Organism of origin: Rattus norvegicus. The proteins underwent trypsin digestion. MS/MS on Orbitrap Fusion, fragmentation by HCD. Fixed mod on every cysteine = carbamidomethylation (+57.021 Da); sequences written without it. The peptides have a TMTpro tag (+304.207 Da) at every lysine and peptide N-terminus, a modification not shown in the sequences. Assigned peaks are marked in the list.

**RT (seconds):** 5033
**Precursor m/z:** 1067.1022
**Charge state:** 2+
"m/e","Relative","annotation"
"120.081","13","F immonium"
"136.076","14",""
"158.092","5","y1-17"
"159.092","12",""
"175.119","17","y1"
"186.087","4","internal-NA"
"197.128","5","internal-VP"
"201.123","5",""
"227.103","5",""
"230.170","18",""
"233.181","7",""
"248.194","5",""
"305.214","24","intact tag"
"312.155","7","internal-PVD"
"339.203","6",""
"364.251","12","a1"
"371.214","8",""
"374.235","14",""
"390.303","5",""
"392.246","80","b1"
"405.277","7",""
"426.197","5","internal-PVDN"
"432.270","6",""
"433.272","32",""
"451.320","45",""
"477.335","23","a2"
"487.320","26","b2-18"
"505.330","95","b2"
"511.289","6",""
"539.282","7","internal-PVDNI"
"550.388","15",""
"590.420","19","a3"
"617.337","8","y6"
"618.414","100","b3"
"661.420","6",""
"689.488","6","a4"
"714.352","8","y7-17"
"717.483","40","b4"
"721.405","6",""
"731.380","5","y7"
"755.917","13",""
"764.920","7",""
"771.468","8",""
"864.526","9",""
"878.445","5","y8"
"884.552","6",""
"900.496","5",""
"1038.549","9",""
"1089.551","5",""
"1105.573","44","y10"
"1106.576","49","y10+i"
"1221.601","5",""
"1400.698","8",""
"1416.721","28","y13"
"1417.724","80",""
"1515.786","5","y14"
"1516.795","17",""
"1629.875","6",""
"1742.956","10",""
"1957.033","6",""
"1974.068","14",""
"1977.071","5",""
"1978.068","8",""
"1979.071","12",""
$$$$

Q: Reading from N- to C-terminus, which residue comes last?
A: Arginine, symbol R.

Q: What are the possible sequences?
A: SLLVPVDNIFNASQGVR
ID confidence: 99%
Alternatives: nothing close

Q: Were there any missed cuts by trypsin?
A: Missed sites: 0.

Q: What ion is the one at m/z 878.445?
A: That peak, m/z 878.445, is y8: the last 8 residues (FNASQGVR), charge 1+.